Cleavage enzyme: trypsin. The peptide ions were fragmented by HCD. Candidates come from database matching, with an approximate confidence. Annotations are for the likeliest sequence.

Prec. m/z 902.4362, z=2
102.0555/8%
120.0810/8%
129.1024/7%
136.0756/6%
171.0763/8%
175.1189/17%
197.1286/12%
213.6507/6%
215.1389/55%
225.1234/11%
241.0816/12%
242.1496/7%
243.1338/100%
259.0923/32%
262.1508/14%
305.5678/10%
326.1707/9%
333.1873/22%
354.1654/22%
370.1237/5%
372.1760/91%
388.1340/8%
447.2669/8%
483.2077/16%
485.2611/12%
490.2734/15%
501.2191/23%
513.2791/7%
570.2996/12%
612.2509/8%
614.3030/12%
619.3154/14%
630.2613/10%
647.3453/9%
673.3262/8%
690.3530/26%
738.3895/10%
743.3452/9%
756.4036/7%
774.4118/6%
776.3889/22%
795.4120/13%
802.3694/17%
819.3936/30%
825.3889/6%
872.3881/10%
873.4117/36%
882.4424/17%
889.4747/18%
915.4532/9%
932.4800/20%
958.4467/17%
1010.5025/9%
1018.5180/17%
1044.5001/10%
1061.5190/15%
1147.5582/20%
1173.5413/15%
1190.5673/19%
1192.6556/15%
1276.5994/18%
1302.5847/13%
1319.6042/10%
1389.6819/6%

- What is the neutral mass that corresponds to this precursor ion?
  1802.858 Da, found by subtracting 1.00728 from the m/z and multiplying the difference by 2.

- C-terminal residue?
  It is arginine (R).

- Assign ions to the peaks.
  175.1189,y1 +R
262.1508,y2 +S
333.1873,y3 +A
490.2734,y4 +R[+0.9840]
619.3154,y5 +E
690.3530,y6 +A
819.3936,y7 +E
932.4800,y8 +I
1061.5190,y9 +E
1190.5673,y10 +E
1319.6042,y11 +E
243.1338,b2 +IE
372.1760,b3 +E
485.2611,b4 +L
614.3030,b5 +E
743.3452,b6 +E
872.3881,b7 +E
673.3262,y6-NH3
802.3694,y7-NH3
915.4532,y8-NH3
1044.5001,y9-NH3
1173.5413,y10-NH3
1302.5847,y11-NH3
225.1234,b2-H2O
354.1654,b3-H2O
215.1389,a2
241.0816,internal EE-H2O
259.0923,internal EE
370.1237,internal EEE-H2O
388.1340,internal EEE
501.2191,internal EELE
102.0555,imm E

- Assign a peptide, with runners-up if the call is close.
  - IEELEEEIEAER[+0.9840]ASR, good